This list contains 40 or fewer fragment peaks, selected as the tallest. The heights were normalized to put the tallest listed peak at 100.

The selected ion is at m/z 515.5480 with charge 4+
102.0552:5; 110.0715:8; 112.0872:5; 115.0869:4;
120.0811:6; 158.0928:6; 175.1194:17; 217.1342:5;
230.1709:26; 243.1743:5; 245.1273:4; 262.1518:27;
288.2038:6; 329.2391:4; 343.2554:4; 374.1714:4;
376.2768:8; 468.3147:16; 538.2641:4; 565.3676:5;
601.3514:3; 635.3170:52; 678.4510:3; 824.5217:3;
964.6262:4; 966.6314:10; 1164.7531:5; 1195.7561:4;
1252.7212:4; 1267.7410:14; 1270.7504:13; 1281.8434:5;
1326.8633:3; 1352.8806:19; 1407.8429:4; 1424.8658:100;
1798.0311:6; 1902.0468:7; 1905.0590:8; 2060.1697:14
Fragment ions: [(175.12, "y1"), (262.15, "y2"), (538.26, "y4"), (635.32, "y5"), (329.24, "b1"), (243.17, "b2²⁺"), (824.52, "b5"), (1424.87, "b8"), (1798.03, "b11"), (158.09, "y1-NH3"), (245.13, "y2-NH3"), (374.17, "y3-NH3"), (468.31, "b2-NH3"), (565.37, "b3-NH3"), (678.45, "b4-NH3"), (1164.75, "b6-NH3"), (1407.84, "b8-NH3"), (601.35, "internal K[TMT6plex]QD"), (102.06, "imm E"), (112.09, "imm R-NH3"), (120.08, "imm F"), (230.17, "cleaved tag")]
Sequence: [TMT6plex]-VRPLEK[TMT6plex]QDPFESR
Confidence: very high
PTMs: a TMT 6/10/11-plex tag on the N-terminus and a TMT 6/10/11-plex tag on K6; Measured neutral mass: 2058.163 Da; Residues whose order the peaks leave open: P3-E5, K6-D8, F10-E11

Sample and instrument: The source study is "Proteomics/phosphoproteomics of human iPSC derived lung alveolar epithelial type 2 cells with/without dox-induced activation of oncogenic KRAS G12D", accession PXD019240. The sample was taken from Homo sapiens. The sample: strain: iPSC line with NKX2-1 GFP and SFTPC tdTomato reporters; material: iPSC-derived alveolar epithelial type 2 cells; genotype: doxycycline-inducible KRAS G12D in AAVS1; extract: whole proteome; tmt mix: doxycycline vs vehicle. Protein cleavage by trypsin. The mass spectrometer used for acquisition was Q Exactive HF-X. These are deconvoluted peaks, so an ion of higher charge, the precursor included, can appear at its 1+ m/z.